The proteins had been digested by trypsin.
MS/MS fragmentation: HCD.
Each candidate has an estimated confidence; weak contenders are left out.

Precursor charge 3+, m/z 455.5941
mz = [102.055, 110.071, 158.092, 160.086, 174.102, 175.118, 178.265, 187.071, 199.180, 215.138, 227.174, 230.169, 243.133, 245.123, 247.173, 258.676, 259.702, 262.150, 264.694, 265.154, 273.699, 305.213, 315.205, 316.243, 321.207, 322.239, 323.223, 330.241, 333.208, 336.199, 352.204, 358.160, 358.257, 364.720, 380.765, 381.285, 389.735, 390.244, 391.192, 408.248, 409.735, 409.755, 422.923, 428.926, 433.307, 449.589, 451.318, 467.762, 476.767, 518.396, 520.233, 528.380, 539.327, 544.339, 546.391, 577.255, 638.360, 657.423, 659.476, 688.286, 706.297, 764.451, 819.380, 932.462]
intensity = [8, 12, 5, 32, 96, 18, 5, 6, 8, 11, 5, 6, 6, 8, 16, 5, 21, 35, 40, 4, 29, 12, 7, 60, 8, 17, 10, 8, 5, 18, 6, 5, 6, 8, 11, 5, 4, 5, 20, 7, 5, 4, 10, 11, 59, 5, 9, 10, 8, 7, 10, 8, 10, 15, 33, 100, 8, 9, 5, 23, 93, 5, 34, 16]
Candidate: (+304.21)-KLLEGEESR
ID confidence: 0.90
Other contenders: K(+304.21)LLEGEESR 0.10
The doubt is over which residue is modified.
Modified residues: a TMTpro tag on the N-terminus | Formula: C52[13C]7H102N14[15N]2O20 | Calculated mass: 1363.7632 Da | Cleavages seen: 8 of 8
Matched peaks for the leading candidate: imm(E) (102.055) | y1-NH3 (158.092) | y1 (175.118) | internal EG (187.071) | internal LL-CO (199.180) | internal LE-CO (215.138) | internal LL (227.174) | internal LE (243.133) | y2-NH3 (245.123) | y2 (262.150) | b2-H2O++ (264.694) | b2++ (273.699) | tag ion (305.213) | b3++ (330.241) | y3 (391.192) | b1 (433.307) | prec-H2O+++ (449.589) | a2 (518.396) | y4 (520.233) | b2-H2O (528.380) | b2 (546.391) | y5 (577.255) | b3 (659.476) | y6-H2O (688.286) | y6 (706.297) | y7 (819.380) | y8 (932.462)